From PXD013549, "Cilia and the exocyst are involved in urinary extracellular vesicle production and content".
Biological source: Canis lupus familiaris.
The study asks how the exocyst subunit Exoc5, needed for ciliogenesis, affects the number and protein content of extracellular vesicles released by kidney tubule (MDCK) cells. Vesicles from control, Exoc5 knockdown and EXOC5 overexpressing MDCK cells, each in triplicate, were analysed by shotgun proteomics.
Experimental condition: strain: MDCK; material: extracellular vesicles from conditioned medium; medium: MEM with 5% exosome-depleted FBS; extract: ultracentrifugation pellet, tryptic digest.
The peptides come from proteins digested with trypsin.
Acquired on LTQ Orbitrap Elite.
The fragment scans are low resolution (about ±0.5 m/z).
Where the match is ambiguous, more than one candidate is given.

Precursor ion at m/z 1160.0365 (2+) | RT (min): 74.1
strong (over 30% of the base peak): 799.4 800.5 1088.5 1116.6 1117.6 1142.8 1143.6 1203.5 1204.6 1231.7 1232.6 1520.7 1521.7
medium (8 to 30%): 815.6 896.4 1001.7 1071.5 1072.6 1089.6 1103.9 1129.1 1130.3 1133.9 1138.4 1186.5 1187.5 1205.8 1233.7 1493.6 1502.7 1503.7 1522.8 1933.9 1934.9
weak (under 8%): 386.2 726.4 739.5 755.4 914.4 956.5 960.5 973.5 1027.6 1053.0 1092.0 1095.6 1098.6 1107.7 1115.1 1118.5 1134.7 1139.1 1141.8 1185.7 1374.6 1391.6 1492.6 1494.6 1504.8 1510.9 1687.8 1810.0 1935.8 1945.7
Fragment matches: 799.4 (y7), 1116.6 (y10 +TSE), 1231.7 (y11 +D), 1493.6 (y13 +FD), 1687.8 (y14 +H[+57.0215]), 1933.9 (y16 +FV), 386.2 (b3 +NRD), 973.5 (b7), 1088.5 (b8 +D), 1203.5 (b9 +D), 1391.6 (b11 +TS), 1520.7 (b12 +E), 1098.6 (y10-H2O), 956.5 (b7-NH3), 1071.5 (b8-NH3), 1185.7 (b9-H2O), 1186.5 (b9-NH3), 1374.6 (b11-NH3), 1502.7 (b12-H2O), 1503.7 (b12-NH3), 1492.6 (a12), 800.5 (y7+i), 1072.6 (b8-NH3+i), 1089.6 (b8+i), 1117.6 (y10+i), 1187.5 (b9-NH3+i), 1204.6 (b9+i), 1232.6 (y11+i), 1494.6 (y13+i), 1504.8 (b12-NH3+i), 1521.7 (b12+i), 1934.9 (y16+i)
Peptide matches:
* NRDFVH[+57.0215]FDDTSEPPTETVR [75%]
Measured neutral mass: 2318.058 Da